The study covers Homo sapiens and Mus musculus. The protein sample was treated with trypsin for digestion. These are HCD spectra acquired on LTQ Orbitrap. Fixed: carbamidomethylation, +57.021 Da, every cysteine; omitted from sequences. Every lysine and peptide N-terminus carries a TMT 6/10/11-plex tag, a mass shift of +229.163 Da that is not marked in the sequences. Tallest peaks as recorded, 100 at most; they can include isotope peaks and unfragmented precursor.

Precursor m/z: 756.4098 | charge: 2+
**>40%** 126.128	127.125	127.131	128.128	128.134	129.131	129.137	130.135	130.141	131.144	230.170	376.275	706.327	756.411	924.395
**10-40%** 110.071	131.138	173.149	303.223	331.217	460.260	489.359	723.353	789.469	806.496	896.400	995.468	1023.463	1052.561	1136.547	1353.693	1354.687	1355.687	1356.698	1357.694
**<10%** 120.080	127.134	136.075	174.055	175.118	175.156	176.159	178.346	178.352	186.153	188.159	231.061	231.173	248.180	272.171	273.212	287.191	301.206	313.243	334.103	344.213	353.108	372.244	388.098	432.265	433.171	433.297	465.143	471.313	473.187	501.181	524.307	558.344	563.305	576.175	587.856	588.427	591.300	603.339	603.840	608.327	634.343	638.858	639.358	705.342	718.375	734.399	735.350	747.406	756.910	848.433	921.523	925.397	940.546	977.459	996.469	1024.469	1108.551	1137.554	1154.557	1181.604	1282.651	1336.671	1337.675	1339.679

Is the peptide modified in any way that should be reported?
Yes. What should be reported: dioxidation on W5.

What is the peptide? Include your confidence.
1) TEMDW[Dioxidation]VLK: 90%

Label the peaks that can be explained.
376.275 (y1), 489.359 (y2), 588.427 (y3), 806.496 (y4), 921.523 (y5), 1052.561 (y6), 1181.604 (y7), 331.217 (b1), 460.260 (b2), 591.300 (b3), 706.327 (b4), 924.395 (b5), 1023.463 (b6), 1136.547 (b7), 789.469 (y4-NH3), 303.223 (a1), 432.265 (a2), 563.305 (a3), 896.400 (a5), 995.468 (a6), 1108.551 (a7), 747.406 (p-H2O²⁺), 756.411 (p²⁺), 334.103 (int. DW[Dioxidation]), 433.171 (int. DW[Dioxidation]V), 465.143 (int. MDW[Dioxidation]), 230.170 (tag ion), 126.128 (reporter), 127.125 (reporter), 127.131 (reporter), 127.134 (reporter), 128.128 (reporter), 128.134 (reporter), 129.131 (reporter), 129.137 (reporter), 130.135 (reporter), 130.141 (reporter), 131.138 (reporter), 131.144 (reporter), 231.173 (tag ion isotope), 756.910 (p²⁺ isotope), 925.397 (b5 isotope), 996.469 (a6 isotope), 1024.469 (b6 isotope), 1137.554 (b7 isotope)

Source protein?
Heterogeneous nuclear ribonucleoprotein F (HNRNPF, P52597, Homo sapiens), residues 91 to 98; it is shared, with other genes numbering 1.

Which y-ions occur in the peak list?
y1, y2, y3, y4, y5, y6 and y7.